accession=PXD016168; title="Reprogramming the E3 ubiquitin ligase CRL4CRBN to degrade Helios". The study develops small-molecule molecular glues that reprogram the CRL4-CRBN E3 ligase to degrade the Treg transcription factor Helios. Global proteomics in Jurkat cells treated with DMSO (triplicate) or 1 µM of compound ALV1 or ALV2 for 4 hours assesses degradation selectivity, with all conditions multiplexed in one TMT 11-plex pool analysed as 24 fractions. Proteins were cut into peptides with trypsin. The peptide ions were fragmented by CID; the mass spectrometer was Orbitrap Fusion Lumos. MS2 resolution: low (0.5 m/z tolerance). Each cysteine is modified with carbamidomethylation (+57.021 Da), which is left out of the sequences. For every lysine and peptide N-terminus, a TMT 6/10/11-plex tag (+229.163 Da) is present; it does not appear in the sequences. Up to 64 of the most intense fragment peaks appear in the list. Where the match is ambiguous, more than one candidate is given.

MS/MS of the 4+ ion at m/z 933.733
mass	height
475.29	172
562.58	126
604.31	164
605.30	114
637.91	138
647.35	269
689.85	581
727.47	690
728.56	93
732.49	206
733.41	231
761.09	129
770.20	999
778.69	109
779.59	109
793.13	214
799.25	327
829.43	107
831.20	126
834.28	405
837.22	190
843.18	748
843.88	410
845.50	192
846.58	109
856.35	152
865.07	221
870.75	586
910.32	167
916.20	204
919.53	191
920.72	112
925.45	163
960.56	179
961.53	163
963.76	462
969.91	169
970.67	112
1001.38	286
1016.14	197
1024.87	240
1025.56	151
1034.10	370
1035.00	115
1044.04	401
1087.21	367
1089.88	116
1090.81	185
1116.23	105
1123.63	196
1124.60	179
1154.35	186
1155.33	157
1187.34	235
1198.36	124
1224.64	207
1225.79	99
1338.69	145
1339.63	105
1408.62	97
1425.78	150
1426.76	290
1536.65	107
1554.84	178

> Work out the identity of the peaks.
475.29	y4
604.31	y5
732.49	y6
845.50	y7
960.56	y8
1123.63	y9
562.58	y9++
1224.64	y10
1338.69	y11
1425.78	y12
834.28	y14++
843.18	b11++
969.91	b14++
689.85	b15+++
727.47	b16+++
1154.35	b17++
799.25	b18+++
870.75	b20+++
1044.04	b24+++
1408.62	y12-NH3
1024.87	y18++ or b15-H2O++
846.58	y7 M+1
1225.79	y10 M+1
1339.63	y11 M+1

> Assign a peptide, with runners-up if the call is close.
1. KFEGEPATHTQPGVQLQSNTYDLQESNVR (confidence 0.99)

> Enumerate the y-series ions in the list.
y4, y5, y6, y7, y8, y9, y10, y11, y12 and y14.

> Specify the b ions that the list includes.
b11, b14, b15, b16, b17, b18, b20 and b24.

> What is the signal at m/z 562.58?
m/z 562.58 corresponds to y9++, i.e. the last 9 residues (YDLQESNVR), charge 2+.